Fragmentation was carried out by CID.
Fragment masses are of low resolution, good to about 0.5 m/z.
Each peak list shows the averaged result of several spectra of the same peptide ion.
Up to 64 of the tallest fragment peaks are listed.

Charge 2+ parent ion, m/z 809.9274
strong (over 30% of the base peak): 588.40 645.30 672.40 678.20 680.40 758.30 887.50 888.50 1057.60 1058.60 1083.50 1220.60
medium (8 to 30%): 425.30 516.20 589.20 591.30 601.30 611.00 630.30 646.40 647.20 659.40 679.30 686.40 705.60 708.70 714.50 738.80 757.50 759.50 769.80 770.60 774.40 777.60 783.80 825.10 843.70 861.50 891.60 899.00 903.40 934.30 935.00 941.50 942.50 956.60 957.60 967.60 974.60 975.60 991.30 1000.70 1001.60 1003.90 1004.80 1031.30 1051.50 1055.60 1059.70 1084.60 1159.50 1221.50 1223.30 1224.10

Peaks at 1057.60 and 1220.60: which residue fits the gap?
Observed difference: 163.00. Matching residue: tyrosine (Y). Residue mass: 163.06.

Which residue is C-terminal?
Arginine (R).

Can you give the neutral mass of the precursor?
Take the m/z, subtract 1.00728, multiply what remains by 2, and you get 1617.840 Da.

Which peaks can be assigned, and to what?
[(1057.60, "y9"), (645.30, "y5"), (887.50, "y7"), (1058.60, "y9 isotope"), (758.30, "y6"), (1220.60, "y10"), (588.40, "y4"), (888.50, "y7 isotope"), (646.40, "y5 isotope"), (956.60, "b9-18"), (1221.50, "y10 isotope"), (714.50, "b7-18"), (861.50, "b8"), (591.30, "a6"), (974.60, "b9"), (957.60, "b9-18 isotope"), (611.00, "y10^2"), (601.30, "b6-18"), (425.30, "y3"), (975.60, "b9 isotope")]

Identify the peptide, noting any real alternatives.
{"IATLYGIELGYYSR": "99%"}

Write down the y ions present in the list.
y3, y4, y5, y6, y7, y9 and y10.